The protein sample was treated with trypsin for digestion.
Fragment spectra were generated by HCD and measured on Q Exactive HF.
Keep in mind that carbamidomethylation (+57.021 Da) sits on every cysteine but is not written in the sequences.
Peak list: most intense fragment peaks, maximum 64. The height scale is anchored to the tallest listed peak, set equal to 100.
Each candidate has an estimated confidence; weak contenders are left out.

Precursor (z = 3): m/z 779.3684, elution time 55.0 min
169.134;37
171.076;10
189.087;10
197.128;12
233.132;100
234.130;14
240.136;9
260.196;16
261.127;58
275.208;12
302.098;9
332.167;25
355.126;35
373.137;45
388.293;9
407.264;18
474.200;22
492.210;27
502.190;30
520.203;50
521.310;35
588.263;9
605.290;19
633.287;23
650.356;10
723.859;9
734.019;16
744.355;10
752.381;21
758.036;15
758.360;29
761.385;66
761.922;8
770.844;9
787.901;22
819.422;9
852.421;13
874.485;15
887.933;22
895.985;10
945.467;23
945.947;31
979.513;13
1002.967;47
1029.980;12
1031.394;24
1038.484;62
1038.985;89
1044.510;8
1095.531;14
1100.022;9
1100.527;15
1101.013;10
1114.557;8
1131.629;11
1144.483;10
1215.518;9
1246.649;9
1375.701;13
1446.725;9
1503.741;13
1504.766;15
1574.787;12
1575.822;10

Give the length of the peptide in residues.
The peptide has 21 residues.

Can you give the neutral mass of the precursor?
Taking the proton mass 1.00728 off the m/z and then multiplying by 3 gives 2335.083 Da.

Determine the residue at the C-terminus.
Lysine (K)

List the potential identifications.
M(+15.99)LADDAEAGAEDEKEVEELKK [99%]

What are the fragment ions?
233.132: a2
1038.985: y19 2+ M+1
1038.484: y19 2+
261.127: b2
1002.967: y18 2+
373.137: int. ADDA
332.167: b3
945.467: y17 2+
787.901: y14 2+
887.933: y16 2+
752.381: y13 2+
758.036: precursor-CH4SO 3+
874.485: y7
1503.741: y13
852.421: y15 2+
1375.701: y11
1029.980: y19-NH3 2+
197.128: b2-CH4SO
275.208: y2
1574.787: y14
1131.629: y9
1246.649: y10
1446.725: y12
388.293: y3
302.098: int. ADD
723.859: y12 2+

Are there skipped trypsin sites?
n = 2; after K14 and K20.

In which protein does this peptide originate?
Zinc finger CCCH domain-containing protein 4 (ZC3H4, Q9UPT8), residues 481 to 501.

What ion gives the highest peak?
m/z 233.132 = a2; the first 2 residues (ML), charge 1+, minus CO.